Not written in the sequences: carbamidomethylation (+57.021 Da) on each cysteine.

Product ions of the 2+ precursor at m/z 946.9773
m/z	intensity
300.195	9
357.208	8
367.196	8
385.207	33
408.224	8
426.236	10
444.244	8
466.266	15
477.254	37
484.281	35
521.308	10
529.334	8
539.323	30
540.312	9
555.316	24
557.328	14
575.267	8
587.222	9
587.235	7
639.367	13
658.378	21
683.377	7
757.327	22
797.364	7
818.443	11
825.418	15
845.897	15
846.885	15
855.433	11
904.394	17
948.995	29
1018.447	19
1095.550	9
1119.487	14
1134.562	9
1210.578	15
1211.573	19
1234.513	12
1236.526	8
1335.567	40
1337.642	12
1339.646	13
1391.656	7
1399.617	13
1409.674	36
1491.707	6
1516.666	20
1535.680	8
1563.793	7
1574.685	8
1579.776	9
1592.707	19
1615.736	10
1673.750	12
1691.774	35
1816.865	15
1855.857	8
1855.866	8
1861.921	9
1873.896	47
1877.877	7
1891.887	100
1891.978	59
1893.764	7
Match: EIAAVAQN(deam)GGYDLILCGK
Probability: 99%
Monoisotopic mass: 1891.9350 Da
Error: +2.7 ppm
Cleavages seen: 9 of 17
Source protein: Electron transfer flavoprotein subunit beta (D1631_11605, A0A3M7TG19)
Organism: Chryseobacterium nematophagum
Observed mass: 1891.940 Da
Order not fixed by the main ion series: E1-A3, G10-Y11, D12-I14, L15-K18
Labelled peaks: y4 at 477.254; y7 at 818.443; y10 at 1095.550; y11 at 1210.578; y13 at 1409.674; y15 at 1579.776; b4 at 385.207; b5 at 484.281; b6 at 555.316; b7 at 683.377; b9 at 855.433; y13-H2O at 1391.656; y14-NH3 at 1491.707; b4-H2O at 367.196; b5-H2O at 466.266; y11+i at 1211.573

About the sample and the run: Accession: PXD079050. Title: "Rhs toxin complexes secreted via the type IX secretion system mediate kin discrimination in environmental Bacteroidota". Species: Chryseobacterium nematophagum. Recorded for this sample: material: culture supernatant (secreted proteins); time: overnight culture; extract: TCA precipitation. Protein digestion was performed with trypsin. The measurements were made on timsTOF HT.